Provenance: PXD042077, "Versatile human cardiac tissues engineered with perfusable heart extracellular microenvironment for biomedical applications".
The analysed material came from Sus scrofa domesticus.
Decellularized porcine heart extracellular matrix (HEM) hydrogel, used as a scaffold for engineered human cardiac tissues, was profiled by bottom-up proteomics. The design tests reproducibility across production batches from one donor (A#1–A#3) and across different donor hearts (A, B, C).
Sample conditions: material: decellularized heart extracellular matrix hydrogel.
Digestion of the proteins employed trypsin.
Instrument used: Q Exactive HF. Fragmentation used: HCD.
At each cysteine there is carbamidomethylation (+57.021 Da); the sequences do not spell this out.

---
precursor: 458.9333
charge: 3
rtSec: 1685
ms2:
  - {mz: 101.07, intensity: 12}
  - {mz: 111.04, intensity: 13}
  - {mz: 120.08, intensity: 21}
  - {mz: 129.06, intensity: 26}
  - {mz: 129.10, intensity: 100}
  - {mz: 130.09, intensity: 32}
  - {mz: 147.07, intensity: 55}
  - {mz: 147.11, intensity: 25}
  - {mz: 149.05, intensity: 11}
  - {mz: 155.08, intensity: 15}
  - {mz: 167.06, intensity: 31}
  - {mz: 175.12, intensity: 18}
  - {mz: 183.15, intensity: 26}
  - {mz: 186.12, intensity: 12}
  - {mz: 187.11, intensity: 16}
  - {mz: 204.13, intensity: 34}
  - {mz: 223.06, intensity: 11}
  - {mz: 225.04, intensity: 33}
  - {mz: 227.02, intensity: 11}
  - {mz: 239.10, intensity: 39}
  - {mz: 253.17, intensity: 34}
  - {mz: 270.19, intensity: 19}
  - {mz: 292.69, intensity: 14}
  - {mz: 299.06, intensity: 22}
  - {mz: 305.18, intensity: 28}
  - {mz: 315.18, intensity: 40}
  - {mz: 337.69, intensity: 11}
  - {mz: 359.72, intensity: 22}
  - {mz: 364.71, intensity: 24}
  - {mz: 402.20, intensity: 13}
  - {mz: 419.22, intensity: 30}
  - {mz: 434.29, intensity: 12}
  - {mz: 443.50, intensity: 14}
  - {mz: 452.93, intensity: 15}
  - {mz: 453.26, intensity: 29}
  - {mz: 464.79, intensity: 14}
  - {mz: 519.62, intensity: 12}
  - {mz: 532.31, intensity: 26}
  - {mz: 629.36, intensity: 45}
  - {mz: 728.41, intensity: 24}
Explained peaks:
120.08 → F immonium
129.10 → y(1)-H2O
130.09 → y(1)-NH3
147.11 → y(1)
186.12 → y(2)-H2O
187.11 → y(2)-NH3
204.13 → y(2)
253.17 → b(2)-NH3
270.19 → b(2)
292.69 → b(5)-H2O^2
305.18 → y(3)
315.18 → y(6)^2
364.71 → b(7)-H2O^2
402.20 → y(4)-NH3
419.22 → y(4)
452.93 → p-H2O^3
453.26 → p-NH3^3
532.31 → y(5)
629.36 → y(6)
728.41 → b(7)-H2O
Proposed peptide: LRFKGGSPLNTGK
Reliability: high
Next best: none in contention
Modifications: none
Elemental formula: C61H103N19O17
Monoisotopic mass: 1373.7779 Da
Matched intensity: 59%
Measured neutral mass: 1373.778 Da